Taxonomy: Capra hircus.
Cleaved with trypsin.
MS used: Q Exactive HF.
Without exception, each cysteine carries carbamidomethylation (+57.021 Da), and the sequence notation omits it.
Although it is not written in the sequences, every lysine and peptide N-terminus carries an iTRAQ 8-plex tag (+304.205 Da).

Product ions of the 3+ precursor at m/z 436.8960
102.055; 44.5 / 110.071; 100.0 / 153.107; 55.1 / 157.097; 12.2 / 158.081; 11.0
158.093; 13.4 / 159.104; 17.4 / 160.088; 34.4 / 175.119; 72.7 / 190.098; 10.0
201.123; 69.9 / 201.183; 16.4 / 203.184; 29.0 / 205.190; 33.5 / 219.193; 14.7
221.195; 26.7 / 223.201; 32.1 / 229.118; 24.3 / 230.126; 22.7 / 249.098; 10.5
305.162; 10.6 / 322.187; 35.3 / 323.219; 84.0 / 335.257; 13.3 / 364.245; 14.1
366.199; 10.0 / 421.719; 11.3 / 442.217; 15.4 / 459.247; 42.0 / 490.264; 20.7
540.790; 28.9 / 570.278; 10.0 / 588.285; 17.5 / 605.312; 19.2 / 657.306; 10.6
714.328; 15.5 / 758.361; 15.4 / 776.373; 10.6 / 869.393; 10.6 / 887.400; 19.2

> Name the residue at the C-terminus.
It is arginine (R).

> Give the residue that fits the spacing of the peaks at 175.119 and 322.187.
That is a gap of 147.068, so it matches phenylalanine (F) (residue mass 147.068).

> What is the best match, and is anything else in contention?
VETSEHFR 99%

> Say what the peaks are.
- 175.119: y1
- 322.187: y2
- 459.247: y3
- 230.126: y3(2+)
- 588.285: y4
- 776.373: y6
- 158.093: y1-17
- 305.162: y2-17
- 442.217: y3-17
- 570.278: y4-18
- 657.306: y5-18
- 758.361: y6-18
- 887.400: y7-18
- 102.055: imm E
- 110.071: imm H

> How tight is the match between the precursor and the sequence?
The calculated m/z equals 436.8998; accordingly, the error equals -8.8 ppm.

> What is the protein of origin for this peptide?
Thymopoietin (TMPO, A0A8C2NEK8), residues 342 to 349.

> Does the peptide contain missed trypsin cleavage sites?
Count: 0.

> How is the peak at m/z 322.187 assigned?
m/z 322.187 represents y2, namely the last 2 residues (FR), charge 1+.